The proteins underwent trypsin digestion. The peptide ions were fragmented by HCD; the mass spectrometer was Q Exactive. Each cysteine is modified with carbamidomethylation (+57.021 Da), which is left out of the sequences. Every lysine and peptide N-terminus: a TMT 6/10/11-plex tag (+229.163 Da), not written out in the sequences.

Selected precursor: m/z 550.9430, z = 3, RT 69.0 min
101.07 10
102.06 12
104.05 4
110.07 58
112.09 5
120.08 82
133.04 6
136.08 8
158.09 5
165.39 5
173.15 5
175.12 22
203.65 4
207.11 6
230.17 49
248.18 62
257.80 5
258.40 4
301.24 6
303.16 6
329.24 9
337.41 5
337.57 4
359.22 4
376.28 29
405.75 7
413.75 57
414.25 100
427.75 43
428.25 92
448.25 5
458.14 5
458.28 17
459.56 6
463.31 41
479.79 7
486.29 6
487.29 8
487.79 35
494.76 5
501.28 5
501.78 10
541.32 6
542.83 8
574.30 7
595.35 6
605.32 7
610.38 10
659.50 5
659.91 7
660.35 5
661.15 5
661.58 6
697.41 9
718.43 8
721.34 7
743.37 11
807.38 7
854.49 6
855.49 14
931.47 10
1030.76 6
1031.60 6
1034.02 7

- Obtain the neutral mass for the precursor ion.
  1649.807 Da = 3 × (m/z − 1.00728).

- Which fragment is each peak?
  376.28 [y1 +K]; 463.31 [y2 +S]; 610.38 [y3 +F]; 697.41 [y4 +S]; 329.24 [b1 +V]; 458.28 [b2 +E]; 605.32 [b3 +M(+15.99)]; 807.38 [b5 +SD]; 541.32 [b3-CH4SO]; 743.37 [b5-CH4SO]; 301.24 [a1]; 102.06 [imm. E]; 104.05 [imm. M]; 120.08 [imm. F]; 230.17 [tag ion]

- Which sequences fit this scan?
  VEM(+15.99)SDM(+15.99)SFSK - 99%

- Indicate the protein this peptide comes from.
  Beta-2-microglobulin (B2m, P01887), residues 69 to 78.

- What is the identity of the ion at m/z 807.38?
  The m/z 807.38 peak is b5, meaning the first 5 residues (VEMSD), charge 1+.

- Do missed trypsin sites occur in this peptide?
  No missed cleavages.